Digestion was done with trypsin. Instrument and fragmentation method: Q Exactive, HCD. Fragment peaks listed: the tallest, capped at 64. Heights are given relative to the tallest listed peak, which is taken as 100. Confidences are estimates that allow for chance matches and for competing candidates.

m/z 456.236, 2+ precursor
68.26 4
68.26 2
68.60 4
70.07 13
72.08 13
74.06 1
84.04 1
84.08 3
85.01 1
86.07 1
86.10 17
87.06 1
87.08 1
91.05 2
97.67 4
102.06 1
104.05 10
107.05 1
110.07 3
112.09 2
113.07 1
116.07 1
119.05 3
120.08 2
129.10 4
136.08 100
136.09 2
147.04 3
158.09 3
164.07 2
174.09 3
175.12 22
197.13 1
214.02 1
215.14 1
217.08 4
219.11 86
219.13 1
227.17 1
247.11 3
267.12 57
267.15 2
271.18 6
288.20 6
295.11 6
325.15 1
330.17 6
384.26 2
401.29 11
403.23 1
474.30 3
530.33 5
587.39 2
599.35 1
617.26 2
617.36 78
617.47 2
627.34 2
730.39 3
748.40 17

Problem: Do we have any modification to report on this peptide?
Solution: Negative.

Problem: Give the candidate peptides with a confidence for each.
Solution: YMSELLR (almost certain, 99%)

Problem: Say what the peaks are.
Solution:
84.04	imm(E-H2O)
86.10	imm(L/I)
102.06	imm(E)
104.05	imm(M)
112.09	imm(R-NH3)
136.08	imm(Y)
158.09	y1-NH3+
175.12	y1+
217.08	internal SE
227.17	internal LL
267.12	a2+
271.18	y2-NH3+
288.20	y2+
295.11	b2+
330.17	internal SEL
384.26	y3-NH3+
401.29	y3+
530.33	y4+
599.35	y5-H2O+
617.36	y5+
730.39	y6-H2O+
748.40	y6+